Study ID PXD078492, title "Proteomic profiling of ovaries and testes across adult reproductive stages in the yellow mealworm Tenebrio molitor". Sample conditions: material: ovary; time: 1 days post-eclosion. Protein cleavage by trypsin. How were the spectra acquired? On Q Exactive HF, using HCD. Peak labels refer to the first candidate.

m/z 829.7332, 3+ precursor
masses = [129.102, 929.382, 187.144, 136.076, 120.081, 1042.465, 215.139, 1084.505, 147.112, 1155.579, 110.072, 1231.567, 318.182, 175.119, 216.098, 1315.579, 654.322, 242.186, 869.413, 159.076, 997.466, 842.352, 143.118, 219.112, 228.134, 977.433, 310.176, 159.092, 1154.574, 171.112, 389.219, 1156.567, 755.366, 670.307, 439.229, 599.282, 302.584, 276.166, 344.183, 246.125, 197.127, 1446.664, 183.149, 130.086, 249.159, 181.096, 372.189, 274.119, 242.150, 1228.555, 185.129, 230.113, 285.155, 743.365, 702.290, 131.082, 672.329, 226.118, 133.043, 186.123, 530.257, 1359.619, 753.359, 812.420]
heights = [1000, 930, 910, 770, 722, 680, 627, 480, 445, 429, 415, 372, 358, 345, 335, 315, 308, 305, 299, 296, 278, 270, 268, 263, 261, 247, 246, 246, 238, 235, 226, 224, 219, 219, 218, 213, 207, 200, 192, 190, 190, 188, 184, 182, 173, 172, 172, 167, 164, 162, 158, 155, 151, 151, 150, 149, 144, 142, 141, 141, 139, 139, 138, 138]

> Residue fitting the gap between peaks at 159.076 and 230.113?
Here the gap is 71.037, a match for alanine (A) with its residue mass of 71.037.

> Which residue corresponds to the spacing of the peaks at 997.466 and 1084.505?
Spacing 87.039 -> serine (S), residue mass 87.032.

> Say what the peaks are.
y3 (439.229), y5 (654.322), y6 (755.366), y7 (869.413), y8 (997.466), y9 (1084.505), y10 (1231.567), y11 (1359.619), y12 (1446.664), y21^3 (753.359), b2 (159.076), b3 (230.113), b6 (530.257), b8 (672.329), b9 (743.365), a2 (131.082), int(VAA) (242.150), int(NVA) (285.155), int(ASNV) (372.189), immonium F (120.081), immonium Y (136.076)

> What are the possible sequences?
  SAASNVAAAAVQSQFSQNTTNTRY: 99%
Likely interfering peptide: TLESWISGDTSGDYK, 2+, precursor 829.88. Ions: y1 (147.112), b2 (215.139), y2 (310.176), b3 (344.183), y6 (670.307), y8 (842.352), y9 (929.382), y10 (1042.465), y12 (1315.579)